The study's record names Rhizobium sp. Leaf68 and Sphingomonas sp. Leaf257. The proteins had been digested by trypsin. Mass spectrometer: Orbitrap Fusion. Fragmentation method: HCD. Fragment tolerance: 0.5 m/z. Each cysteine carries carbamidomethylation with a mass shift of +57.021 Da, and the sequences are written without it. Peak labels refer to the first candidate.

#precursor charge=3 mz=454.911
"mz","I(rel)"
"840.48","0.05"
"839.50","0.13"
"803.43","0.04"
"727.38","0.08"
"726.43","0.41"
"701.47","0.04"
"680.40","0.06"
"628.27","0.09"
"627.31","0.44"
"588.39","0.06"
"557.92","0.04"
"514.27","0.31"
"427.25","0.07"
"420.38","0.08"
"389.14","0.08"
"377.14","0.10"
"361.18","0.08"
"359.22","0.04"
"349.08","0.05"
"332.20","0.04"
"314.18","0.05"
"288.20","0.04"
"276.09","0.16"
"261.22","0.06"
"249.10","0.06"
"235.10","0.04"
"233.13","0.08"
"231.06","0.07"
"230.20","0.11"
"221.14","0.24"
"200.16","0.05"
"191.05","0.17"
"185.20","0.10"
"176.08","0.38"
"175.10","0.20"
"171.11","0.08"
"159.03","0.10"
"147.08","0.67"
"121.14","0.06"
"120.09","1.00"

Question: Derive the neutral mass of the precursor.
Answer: First m/z − 1.00728, then × 3: 1361.711 Da.

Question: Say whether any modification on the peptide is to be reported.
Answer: No, none to report.

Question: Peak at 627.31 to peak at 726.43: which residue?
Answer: The spacing comes out at 99.12. That corresponds to valine (V), residue mass 99.07.

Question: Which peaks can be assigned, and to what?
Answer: y1 175.10; y3 427.25; y4 514.27; y5 627.31; y5^2+ 314.18; y6 726.43; y7 839.50; y7^2+ 420.38; y10^2+ 557.92; b2 249.10; b4 377.14; b3-H2O 288.20; b4-H2O 359.22; a2 221.14; imm(F) 120.09; y5 isotope 628.27; y6 isotope 727.38; y7 isotope 840.48

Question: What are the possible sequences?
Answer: FTGAFIVISHDR [0.99]

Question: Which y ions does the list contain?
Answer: y1, y3, y4, y5, y6, y7 and y10.

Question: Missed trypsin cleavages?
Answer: No missed sites.